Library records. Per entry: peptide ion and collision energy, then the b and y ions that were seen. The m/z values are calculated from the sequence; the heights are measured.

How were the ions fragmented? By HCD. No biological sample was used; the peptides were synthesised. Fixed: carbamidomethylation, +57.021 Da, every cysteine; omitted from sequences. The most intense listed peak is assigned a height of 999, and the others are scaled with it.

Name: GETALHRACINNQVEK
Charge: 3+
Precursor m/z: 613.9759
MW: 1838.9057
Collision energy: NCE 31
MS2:
147.1128 (160) = y1
187.0713 (380) = b2
276.1554 (150) = y2
288.1190 (170) = b3
359.1561 (110) = b4
375.2238 (60) = y3
383.2037 (60) = b7 2+
418.7223 (20) = b8 2+
472.2402 (40) = b5
498.7376 (80) = b9 2+
555.2797 (40) = b10 2+
609.2991 (40) = b6
612.3011 (80) = b11 2+
616.3142 (290) = y10 2+
617.3253 (50) = y5
669.3226 (120) = b12 2+
684.8437 (979) = y11 2+
731.3682 (90) = y6
733.3519 (350) = b13 2+
741.3857 (799) = y12 2+
765.4002 (20) = b7
776.9043 (639) = y13 2+
782.8861 (140) = b14 2+
827.4281 (999) = y14 2+
836.4373 (30) = b8
844.4523 (40) = y7
847.4073 (130) = b15 2+
996.4680 (10) = b9
1004.4830 (40) = y8
1075.5200 (50) = y9
1109.5520 (10) = b10

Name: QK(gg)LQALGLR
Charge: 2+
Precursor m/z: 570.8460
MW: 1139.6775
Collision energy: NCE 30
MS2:
175.1190 (190) = y1
288.2030 (60) = y2
345.2245 (509) = y3
371.2037 (80) = b2
458.3085 (270) = y4
484.2878 (110) = b3
506.8167 (60) = y8 2+
529.3456 (619) = y5
657.4042 (689) = y6
770.4883 (999) = y7
1012.6262 (60) = y8

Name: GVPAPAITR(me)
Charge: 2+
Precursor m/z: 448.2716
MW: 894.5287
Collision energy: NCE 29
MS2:
157.0972 (70) = b2
189.1346 (20) = y1
254.1499 (30) = b3
286.1818 (999) = y5 2+
290.1823 (20) = y2
321.7003 (50) = y6 2+
325.1870 (10) = b4
370.2267 (350) = y7 2+
403.2664 (60) = y3
474.3035 (80) = y4
571.3562 (949) = y5
642.3933 (130) = y6
739.4461 (320) = y7

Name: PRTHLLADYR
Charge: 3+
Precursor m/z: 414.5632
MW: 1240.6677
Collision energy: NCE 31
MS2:
175.1190 (150) = y1
246.6375 (210) = b4 2+
254.1611 (40) = b2
303.1795 (180) = b5 2+
338.1823 (999) = y2
355.2088 (20) = b3
359.7216 (40) = b6 2+
395.2401 (20) = b7 2+
452.7536 (40) = b8 2+
453.2092 (70) = y3
492.2677 (899) = b4
524.2463 (300) = y4
605.3518 (190) = b5
637.3304 (380) = y5
750.4145 (60) = y6

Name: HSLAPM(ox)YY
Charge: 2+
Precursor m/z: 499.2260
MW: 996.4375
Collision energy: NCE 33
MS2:
182.0812 (200) = y1
225.0982 (110) = b2
253.6397 (200) = b5 2+
327.1574 (60) = b6 2+
338.1823 (80) = b3
345.1445 (170) = y2
409.2194 (999) = b4
506.2722 (40) = b5
589.2327 (20) = y4
653.3076 (390) = b6
816.3709 (60) = b7

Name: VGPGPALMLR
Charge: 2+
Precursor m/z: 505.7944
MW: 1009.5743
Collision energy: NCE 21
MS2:
157.0972 (20) = b2
311.1714 (60) = b4
350.7124 (30) = y6 2+
419.2435 (10) = y3
427.7495 (999) = y8 2+
456.2602 (290) = y9 2+
700.4174 (120) = y6
757.4389 (40) = y7
854.4917 (50) = y8
911.5131 (20) = y9

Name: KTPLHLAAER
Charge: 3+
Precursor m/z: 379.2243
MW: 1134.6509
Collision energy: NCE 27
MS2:
175.1190 (190) = y1
230.1499 (40) = b2
280.1635 (50) = y5 2+
289.1765 (180) = b5 2+
304.1616 (30) = y2
345.7185 (30) = b6 2+
348.6930 (729) = y6 2+
375.1987 (270) = y3
381.2371 (10) = b7 2+
405.2350 (160) = y7 2+
440.2867 (80) = b4
446.2358 (999) = y4
453.7614 (879) = y8 2+
504.2853 (589) = y9 2+
559.3198 (799) = y5
577.3456 (140) = b5
696.3787 (370) = y6
809.4628 (120) = y7

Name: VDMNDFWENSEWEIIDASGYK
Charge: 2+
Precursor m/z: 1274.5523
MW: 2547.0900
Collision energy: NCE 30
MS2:
147.1128 (100) = y1
215.1026 (60) = b2
310.1761 (70) = y2
367.1976 (250) = y3
454.2296 (639) = y4
525.2667 (669) = y5
575.2130 (210) = b5
640.2937 (999) = y6
722.2814 (90) = b6
753.3777 (849) = y7
866.4618 (480) = y8
908.3607 (250) = b7
995.5044 (480) = y9
1037.4033 (110) = b8
1181.5837 (460) = y10
1310.6263 (210) = y11
1397.6583 (230) = y12
1511.7013 (400) = y13
1640.7439 (310) = y14

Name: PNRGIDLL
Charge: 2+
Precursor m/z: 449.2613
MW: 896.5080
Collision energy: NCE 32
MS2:
132.1019 (210) = y1
245.1860 (60) = y2
269.6584 (30) = b5 2+
327.1719 (759) = b6 2+
368.2041 (30) = b3
383.7140 (30) = b7 2+
425.2256 (30) = b4
538.3096 (90) = b5
653.3365 (999) = b6
686.4196 (20) = y6
766.4206 (210) = b7
800.4625 (90) = y7